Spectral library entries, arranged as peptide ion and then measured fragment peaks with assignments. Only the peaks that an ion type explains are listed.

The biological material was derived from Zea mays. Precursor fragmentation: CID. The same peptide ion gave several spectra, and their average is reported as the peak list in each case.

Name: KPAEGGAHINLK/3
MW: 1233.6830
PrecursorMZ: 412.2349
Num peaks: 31
298.135 165 internal PAE
323.140 197 internal GGAH
357.207 148 y3-NH3
365.186 168 internal HIN
366.173 121 b8-NH3^2+
374.233 424 y3
374.683 174 b8^2+
405.228 135 y8^2+
460.743 164 y9-H2O^2+
469.749 133 y9^2+
478.270 102 internal HINL
483.212 309 internal PAEGGA
487.316 546 y4
488.246 163 b10^2+
505.267 234 y10^2+
540.268 154 b6
553.793 352 y11^2+
583.316 415 a7
594.279 227 b7-NH3
611.305 444 b7
624.373 458 y5
695.409 162 y6
731.340 117 b8-NH3
748.362 275 b8
752.428 239 y7
809.451 999 y8
920.481 191 y9-H2O
938.492 667 y9
991.518 103 y10-H2O
992.505 149 y10-NH3
1009.529 824 y10
Probability correct: 0.99

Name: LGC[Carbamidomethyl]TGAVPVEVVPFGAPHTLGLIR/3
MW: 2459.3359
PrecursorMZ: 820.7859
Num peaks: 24
326.167 160 internal PVE
331.144 116 b3
432.181 82 b4
489.200 79 b5
506.263 107 internal PHTLG
542.233 233 b6-H2O
560.240 411 b6
631.314 259 a7
639.861 402 y12^2+
659.305 528 b7
672.438 166 y6
689.396 249 y13^2+
738.921 107 y14^2+
803.446 196 y15^2+
809.485 92 y7
852.981 93 y16^2+
901.511 789 y17^2+
902.003 999 y17^2+ 13C
906.544 237 y8
951.053 90 y18^2+
984.457 161 b10
1181.670 84 y11
1278.717 550 y12
1279.719 581 y12 13C
Probability correct: 0.99

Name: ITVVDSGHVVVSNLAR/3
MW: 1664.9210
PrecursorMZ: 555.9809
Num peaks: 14
359.234 96 y3
560.305 296 y5
569.816 126 y11^2+
627.320 410 y12^2+
627.830 297 y12^2+ 13C
659.364 262 y6
676.854 365 y13^2+
677.359 437 y13^2+ 13C
717.397 105 y14-H2O^2+
726.388 440 y14^2+
758.441 926 y7
776.917 999 y15^2+
857.511 427 y8
1051.588 180 y10
Probability correct: 0.99

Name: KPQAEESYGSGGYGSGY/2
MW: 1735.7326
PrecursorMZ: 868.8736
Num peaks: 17
326.135 667 y3
546.214 473 y5
587.247 461 b12-H2O^2+
603.233 999 y6
683.329 433 b6
706.297 433 b14^2+
706.796 570 b14^2+ 13C
747.281 360 y8
749.815 441 b15^2+
770.370 283 b7
859.849 497 prec-H2O^2+
860.351 663 prec-NH3^2+
990.410 469 b9
1134.499 404 b11
1393.599 291 b14-H2O
1411.608 413 b14
1555.654 283 b16
Probability correct: 0.98

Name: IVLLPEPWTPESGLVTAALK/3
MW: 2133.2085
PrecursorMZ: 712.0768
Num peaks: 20
326.238 453 b3
439.322 247 b4
503.310 213 y5
510.225 169 internal PEPW
543.305 999 y11^2+
593.829 259 y12^2+
602.377 230 y6
665.413 264 b6
726.387 208 y14-H2O^2+
735.393 417 y14^2+
772.481 292 y8
839.433 171 y16-H2O^2+
848.439 323 y16^2+
848.941 387 y16^2+ 13C
859.514 557 y9
920.535 150 a8
948.540 165 b8
988.554 222 y10
1049.591 210 b9
1085.606 878 y11
Probability correct: 0.99

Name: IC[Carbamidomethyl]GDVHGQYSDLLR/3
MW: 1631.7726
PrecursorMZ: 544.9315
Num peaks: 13
333.081 138 internal C[Carbamidomethyl]GD
401.281 131 y3
516.306 85 y4
594.303 135 y10^2+
603.337 179 y5
680.325 460 y12^2+
751.335 77 y13-H2O^2+
751.828 135 y13-NH3^2+
760.340 999 y13^2+
766.398 240 y6
894.456 151 y7
951.478 680 y8
1088.534 144 y9
Probability correct: 0.99